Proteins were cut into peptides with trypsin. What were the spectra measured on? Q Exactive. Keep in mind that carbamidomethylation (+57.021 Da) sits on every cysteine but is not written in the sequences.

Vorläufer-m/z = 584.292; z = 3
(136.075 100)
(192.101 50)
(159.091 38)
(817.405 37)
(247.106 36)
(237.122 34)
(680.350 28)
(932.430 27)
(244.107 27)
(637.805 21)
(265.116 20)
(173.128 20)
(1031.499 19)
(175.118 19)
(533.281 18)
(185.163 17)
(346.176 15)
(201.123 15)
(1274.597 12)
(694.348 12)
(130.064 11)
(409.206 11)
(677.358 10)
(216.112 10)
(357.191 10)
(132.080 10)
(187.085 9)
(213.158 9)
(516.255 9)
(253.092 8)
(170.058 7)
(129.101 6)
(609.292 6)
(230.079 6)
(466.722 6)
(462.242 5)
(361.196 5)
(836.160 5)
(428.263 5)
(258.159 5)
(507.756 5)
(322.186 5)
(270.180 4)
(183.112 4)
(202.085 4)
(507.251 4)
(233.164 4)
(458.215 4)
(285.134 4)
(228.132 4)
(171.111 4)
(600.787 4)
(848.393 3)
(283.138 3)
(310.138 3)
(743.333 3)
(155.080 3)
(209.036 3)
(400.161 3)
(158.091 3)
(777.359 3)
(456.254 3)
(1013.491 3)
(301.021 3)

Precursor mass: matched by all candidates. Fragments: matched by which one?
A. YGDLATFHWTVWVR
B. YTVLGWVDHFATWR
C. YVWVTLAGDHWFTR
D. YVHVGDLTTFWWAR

Option B: YTVLGWVDHFATWR.

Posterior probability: 99%
Fragment annotation: imm Y = 136.075, y1-NH3 = 158.091, imm W = 159.091, LG internal = 171.111, TV-CO internal = 173.128, y1 = 175.118, TV-H2O internal = 183.112, VL-CO internal = 185.163, TV internal = 201.123, VL internal = 213.158, GW-CO internal = 216.112, a2 = 237.122, GW internal = 244.107, b2-H2O = 247.106, DH internal = 253.092, b2 = 265.116, VLG internal = 270.180, HF internal = 285.134, b3-H2O = 346.176, LGW internal = 357.191, y2 = 361.196, DHF internal = 400.161, y6++ = 409.206, y3 = 462.242, y7++ = 466.722, y8-H2O++ = 507.251, y8-H2O++ iso1 = 507.756, y8++ = 516.255, y4 = 533.281, b10-H2O++ = 600.787, y9++ = 609.292, y10++ = 637.805, y5 = 680.350, y11++ = 694.348, y6 = 817.405, y7 = 932.430, y8-H2O = 1013.491, y8 = 1031.499, y10 = 1274.597